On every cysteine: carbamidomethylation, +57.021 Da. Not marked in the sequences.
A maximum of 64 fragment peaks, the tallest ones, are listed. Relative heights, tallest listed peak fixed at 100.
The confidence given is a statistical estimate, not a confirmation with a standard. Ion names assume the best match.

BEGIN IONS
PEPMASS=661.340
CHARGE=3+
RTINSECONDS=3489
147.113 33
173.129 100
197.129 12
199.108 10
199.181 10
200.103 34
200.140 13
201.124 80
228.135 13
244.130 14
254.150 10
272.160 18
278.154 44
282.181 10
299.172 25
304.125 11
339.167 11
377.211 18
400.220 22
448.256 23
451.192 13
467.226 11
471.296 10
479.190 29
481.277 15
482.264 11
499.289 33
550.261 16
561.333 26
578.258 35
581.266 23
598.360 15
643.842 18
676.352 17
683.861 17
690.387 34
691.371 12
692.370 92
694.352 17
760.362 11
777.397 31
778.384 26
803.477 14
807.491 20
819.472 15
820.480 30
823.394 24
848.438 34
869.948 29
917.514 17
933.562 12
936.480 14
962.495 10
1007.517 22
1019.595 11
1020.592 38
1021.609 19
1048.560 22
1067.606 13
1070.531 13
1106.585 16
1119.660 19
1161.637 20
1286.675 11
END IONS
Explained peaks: 147.11 -> y1; 676.35 -> y6; 777.40 -> y7; 848.44 -> y8; 1048.56 -> y10; 1161.64 -> y11; 869.95 -> y16²⁺; 244.13 -> b3; 272.16 -> y5-H2O²⁺; 690.39 -> y13-H2O²⁺
ID: SGVPEDHVLSIATDLATEK
Confidence in the match: good, 90%
Other contenders: none found
PTMs: none
Calculated mass: 1981.0004 Da
Matched intensity: 17%
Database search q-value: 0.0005

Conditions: Digestion of the proteins employed trypsin. MS/MS fragmentation: HCD.